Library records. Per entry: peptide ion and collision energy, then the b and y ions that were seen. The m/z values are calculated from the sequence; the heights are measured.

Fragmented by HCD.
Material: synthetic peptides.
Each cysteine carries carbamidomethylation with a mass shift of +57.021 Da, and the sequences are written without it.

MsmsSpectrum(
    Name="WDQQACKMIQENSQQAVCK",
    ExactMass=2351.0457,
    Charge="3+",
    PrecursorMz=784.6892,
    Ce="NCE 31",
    peaks={147.113: (21.6, "y1"), 302.114: (21.1, "b2"), 307.143: (100.0, "y2"), 406.212: (29.0, "y3"), 430.172: (21.4, "b3"), 477.249: (33.9, "y4"), 558.231: (9.9, "b4"), 605.308: (20.4, "y5"), 629.268: (10.6, "b5"), 733.366: (12.0, "y6"), 782.385: (4.8, "y13++"), 789.298: (6.6, "b6"), 820.398: (27.7, "y7"), 862.400: (10.9, "y14++"), 897.918: (7.4, "y15++"), 934.441: (28.3, "y8"), 1048.434: (15.3, "b8"), 1063.484: (30.4, "y9"), 1083.490: (13.2, "y18++"), 1161.518: (9.4, "b9"), 1191.542: (27.8, "y10"), 1304.626: (8.6, "y11"), 1418.619: (4.7, "b11"), 1435.667: (6.2, "y12")}
)

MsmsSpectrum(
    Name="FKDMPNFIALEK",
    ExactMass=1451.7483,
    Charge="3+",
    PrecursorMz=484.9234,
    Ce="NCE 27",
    peaks={147.113: (7.3, "y1"), 230.642: (1.4, "y4++"), 261.623: (0.6, "b4++"), 276.155: (13.1, "y2"), 287.184: (4.6, "y5++"), 310.149: (1.2, "b5++"), 360.718: (3.2, "y6++"), 367.171: (5.8, "b6++"), 389.239: (14.9, "y3"), 391.198: (3.6, "b3"), 440.705: (7.2, "b7++"), 460.277: (100.0, "y4"), 466.266: (6.9, "y8++"), 497.247: (0.8, "b8++"), 522.238: (15.5, "b4"), 532.765: (0.4, "b9++"), 573.361: (39.2, "y5"), 589.300: (0.4, "y10++"), 589.307: (0.4, "b10++"), 619.291: (2.8, "b5"), 653.347: (4.1, "y11++"), 720.429: (17.7, "y6"), 733.334: (21.0, "b6"), 834.472: (4.0, "y7"), 880.402: (13.6, "b7"), 931.525: (1.7, "y8"), 993.486: (0.4, "b8"), 1064.523: (0.5, "b9"), 1177.592: (0.2, "y10"), 1177.607: (0.2, "b10")}
)

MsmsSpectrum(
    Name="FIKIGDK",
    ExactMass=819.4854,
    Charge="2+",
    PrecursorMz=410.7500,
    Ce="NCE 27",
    peaks={147.113: (11.3, "y1"), 261.160: (13.3, "b2"), 262.140: (2.7, "y2"), 280.674: (6.9, "y5++"), 319.161: (18.4, "y3"), 337.216: (7.4, "y6++"), 389.255: (2.2, "b3"), 432.245: (38.3, "y4"), 502.339: (4.4, "b4"), 559.360: (0.9, "b5"), 560.340: (100.0, "y5"), 673.424: (20.1, "y6")}
)

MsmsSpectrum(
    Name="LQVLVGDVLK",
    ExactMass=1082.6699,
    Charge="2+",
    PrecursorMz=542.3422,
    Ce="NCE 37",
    peaks={147.113: (12.3, "y1"), 242.150: (100.0, "b2"), 260.197: (19.1, "y2"), 315.695: (0.2, "y6++"), 341.218: (18.8, "b3"), 359.265: (14.9, "y3"), 372.237: (0.3, "y7++"), 454.302: (1.2, "b4"), 474.292: (4.5, "y4"), 531.314: (25.5, "y5"), 630.382: (21.1, "y6"), 743.466: (20.7, "y7"), 842.535: (25.1, "y8"), 970.593: (1.0, "y9")}
)

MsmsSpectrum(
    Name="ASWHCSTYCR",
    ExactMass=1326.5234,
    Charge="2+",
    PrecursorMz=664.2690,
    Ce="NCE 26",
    peaks={335.150: (4.1, "y2"), 482.215: (23.8, "b4"), 492.195: (100.0, "y7++"), 498.213: (6.3, "y3"), 585.234: (52.3, "y8++"), 628.750: (27.9, "y9++"), 686.293: (32.1, "y5"), 846.323: (91.3, "y6"), 983.382: (38.6, "y7"), 1153.419: (5.1, "b9")}
)

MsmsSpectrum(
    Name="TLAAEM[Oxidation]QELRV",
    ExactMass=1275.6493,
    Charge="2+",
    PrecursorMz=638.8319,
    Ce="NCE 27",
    peaks={215.139: (58.0, "b2"), 274.187: (17.8, "y2"), 286.176: (32.8, "b3"), 357.213: (8.6, "b4"), 387.271: (10.3, "y3"), 396.208: (2.7, "y6++"), 460.729: (6.9, "y7++"), 486.256: (2.9, "b5"), 496.247: (9.7, "y8++"), 516.314: (8.3, "y4"), 531.766: (38.2, "y9++"), 580.292: (11.6, "b10++"), 588.308: (6.5, "y10++"), 633.291: (2.2, "b6"), 644.373: (15.6, "y5"), 761.350: (1.9, "b7"), 791.408: (22.4, "y6"), 890.392: (2.9, "b8"), 920.451: (35.8, "y7"), 991.488: (54.2, "y8"), 1003.477: (2.3, "b9"), 1062.525: (100.0, "y9")}
)

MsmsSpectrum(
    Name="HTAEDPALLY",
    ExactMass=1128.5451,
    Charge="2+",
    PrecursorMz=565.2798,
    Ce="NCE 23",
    peaks={182.081: (18.3, "y1"), 239.114: (0.5, "b2"), 295.165: (44.1, "y2"), 310.151: (0.2, "b3"), 326.140: (2.9, "b6++"), 361.659: (10.7, "b7++"), 408.249: (2.2, "y3"), 418.201: (55.6, "b8++"), 439.194: (0.6, "b4"), 474.743: (17.4, "b9++"), 554.221: (5.3, "b5"), 576.339: (1.0, "y5"), 651.273: (0.5, "b6"), 691.366: (0.1, "y6"), 722.310: (42.9, "b7"), 835.394: (100.0, "b8"), 948.479: (15.0, "b9")}
)

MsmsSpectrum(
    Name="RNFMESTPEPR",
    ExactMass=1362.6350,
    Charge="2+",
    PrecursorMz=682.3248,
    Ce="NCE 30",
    peaks={175.119: (8.4, "y1"), 272.172: (100.0, "y2"), 498.267: (4.3, "y4"), 599.315: (1.1, "y5"), 678.303: (8.0, "b5"), 686.347: (7.1, "y6"), 765.335: (1.3, "b6"), 866.383: (6.2, "b7"), 946.430: (1.7, "y8"), 1092.478: (78.6, "b9"), 1093.498: (28.5, "y9"), 1189.531: (3.6, "b10"), 1207.541: (9.8, "y10")}
)

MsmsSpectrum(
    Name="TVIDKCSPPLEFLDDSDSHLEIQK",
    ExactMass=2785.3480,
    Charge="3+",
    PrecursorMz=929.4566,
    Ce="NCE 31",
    peaks={147.113: (37.5, "y1"), 201.123: (100.0, "b2"), 275.171: (21.0, "y2"), 388.255: (22.3, "y3"), 427.740: (15.0, "y7++"), 499.752: (9.3, "b9++"), 517.298: (14.6, "y4"), 528.770: (16.5, "y9++"), 556.294: (9.2, "b10++"), 557.329: (9.6, "b5"), 620.816: (30.9, "b11++"), 700.339: (23.1, "y12++"), 717.360: (16.8, "b6"), 767.441: (15.6, "y6"), 773.873: (14.2, "y13++"), 804.392: (33.2, "b7"), 854.473: (17.0, "y7"), 901.445: (22.0, "b8"), 943.463: (19.0, "y16++"), 969.500: (12.3, "y8"), 991.989: (59.3, "y17++"), 1035.505: (35.0, "y18++"), 1056.532: (17.2, "y9"), 1115.520: (13.4, "y19++"), 1240.624: (27.6, "b11"), 1286.586: (59.5, "y11"), 1399.670: (31.3, "y12"), 1546.738: (14.5, "y13")}
)

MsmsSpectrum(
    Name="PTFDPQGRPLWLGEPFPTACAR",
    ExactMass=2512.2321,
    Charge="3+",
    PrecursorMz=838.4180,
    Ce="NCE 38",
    peaks={175.119: (24.7, "y1"), 199.108: (40.3, "b2"), 338.166: (7.6, "y6++"), 346.176: (4.7, "b3"), 461.203: (30.2, "b4"), 477.224: (8.3, "y4"), 555.291: (5.4, "b10++"), 578.271: (9.5, "y5"), 675.324: (57.5, "y6"), 822.393: (8.5, "y7"), 914.470: (4.6, "y16++"), 919.445: (61.9, "y8"), 1019.015: (12.7, "b18++"), 1027.025: (100.0, "y18++"), 1105.510: (21.6, "y10"), 1158.073: (8.6, "y20++"), 1208.597: (6.8, "y21++"), 1218.594: (11.9, "y11"), 1404.673: (6.3, "y12"), 1614.810: (10.9, "y14")}
)

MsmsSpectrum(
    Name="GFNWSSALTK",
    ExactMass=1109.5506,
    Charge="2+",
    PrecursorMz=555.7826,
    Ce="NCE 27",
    peaks={147.113: (6.5, "y1"), 205.097: (37.2, "b2"), 248.160: (14.8, "y2"), 319.140: (26.7, "b3"), 361.245: (7.2, "y3"), 396.716: (3.3, "y7++"), 432.282: (5.6, "y4"), 453.738: (22.3, "y8++"), 505.219: (4.7, "b4"), 519.314: (23.5, "y5"), 527.272: (2.8, "y9++"), 592.251: (1.7, "b5"), 606.346: (100.0, "y6"), 792.425: (64.0, "y7"), 863.405: (0.7, "b8"), 906.468: (66.2, "y8"), 964.452: (2.8, "b9")}
)